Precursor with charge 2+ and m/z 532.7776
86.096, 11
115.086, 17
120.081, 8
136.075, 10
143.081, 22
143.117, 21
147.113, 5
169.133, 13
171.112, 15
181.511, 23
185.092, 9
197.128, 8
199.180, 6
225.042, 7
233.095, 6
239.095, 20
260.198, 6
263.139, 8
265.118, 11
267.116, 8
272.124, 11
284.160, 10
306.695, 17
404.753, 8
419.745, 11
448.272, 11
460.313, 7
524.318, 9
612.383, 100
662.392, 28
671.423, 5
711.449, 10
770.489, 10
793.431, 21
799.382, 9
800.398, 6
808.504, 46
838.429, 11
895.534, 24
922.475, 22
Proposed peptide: AAEMMASLLK
Probability correct: 99%
Formula: C45H81N11O14S2 | Intensity explained: 25% | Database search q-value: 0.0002 | From protein: Kinesin-1 heavy chain (KIF5B, P33176) | Neutral mass: 1063.541 Da | Stretches of unproven order: M5-A6, S7-L8
Fragment ions:
86.096, 11 "L/I immonium"
115.086, 17 "a2"
120.081, 8 "?"
136.075, 10 "?"
143.081, 22 "b2"
143.117, 21 "?"
147.113, 5 "y1"
169.133, 13 "?"
171.112, 15 "?"
181.511, 23 "?"
185.092, 9 "?"
197.128, 8 "?"
199.180, 6 "?"
225.042, 7 "?"
233.095, 6 "?"
239.095, 20 "?"
260.198, 6 "y2"
263.139, 8 "?"
265.118, 11 "?"
267.116, 8 "?"
272.124, 11 "b3"
284.160, 10 "?"
306.695, 17 "?"
404.753, 8 "?"
419.745, 11 "?"
448.272, 11 "?"
460.313, 7 "y4"
524.318, 9 "?"
612.383, 100 "?"
662.392, 28 "y6"
671.423, 5 "?"
711.449, 10 "?"
770.489, 10 "?"
793.431, 21 "y7"
799.382, 9 "?"
800.398, 6 "?"
808.504, 46 "?"
838.429, 11 "?"
895.534, 24 "?"
922.475, 22 "y8"

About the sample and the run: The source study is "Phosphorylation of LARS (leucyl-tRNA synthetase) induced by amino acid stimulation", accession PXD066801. This sample is of Homo sapiens origin. Sample conditions: strain: HEK293T; material: cells; genotype: overexpression of FLAG-tagged LARS; extract: anti-FLAG affinity purification, in-gel digest of LARS band. Enzyme used for proteolysis: trypsin. The measurements were made on Orbitrap Eclipse.